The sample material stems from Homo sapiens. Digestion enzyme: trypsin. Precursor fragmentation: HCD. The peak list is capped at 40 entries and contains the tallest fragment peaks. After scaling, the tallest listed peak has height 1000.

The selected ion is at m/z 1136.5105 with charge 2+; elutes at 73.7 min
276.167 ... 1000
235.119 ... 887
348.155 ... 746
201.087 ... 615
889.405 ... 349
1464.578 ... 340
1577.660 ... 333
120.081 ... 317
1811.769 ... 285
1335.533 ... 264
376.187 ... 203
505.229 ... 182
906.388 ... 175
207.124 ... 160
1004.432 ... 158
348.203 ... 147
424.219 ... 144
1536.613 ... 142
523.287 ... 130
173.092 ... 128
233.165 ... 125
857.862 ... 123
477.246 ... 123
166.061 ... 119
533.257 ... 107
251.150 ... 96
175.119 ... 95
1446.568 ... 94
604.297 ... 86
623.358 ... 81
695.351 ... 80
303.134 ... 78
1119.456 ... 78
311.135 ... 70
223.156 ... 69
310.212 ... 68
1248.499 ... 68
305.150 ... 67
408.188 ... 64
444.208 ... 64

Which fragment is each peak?
175.119 (y1), 276.167 (y2), 889.405 (y7), 1004.432 (y8), 1119.456 (y9), 1248.499 (y10), 1335.533 (y11), 1464.578 (y12), 1577.660 (y13), 857.862 (y14^2), 1811.769 (y15), 906.388 (y15^2), 201.087 (b2), 348.155 (b3), 695.351 (b6), 1446.568 (y12-H2O), 173.092 (a2), 207.124 (PH-CO internal), 223.156 (HL-CO internal), 235.119 (PH internal), 251.150 (HL internal), 348.203 (IPH internal), 477.246 (PHLE internal), 120.081 (immonium F)

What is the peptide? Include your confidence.
1. AEFIPHLESEDDTSYFDTR | near certain

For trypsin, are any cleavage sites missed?
No site was missed.

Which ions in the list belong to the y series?
y1, y2, y7, y8, y9, y10, y11, y12, y13, y14 and y15.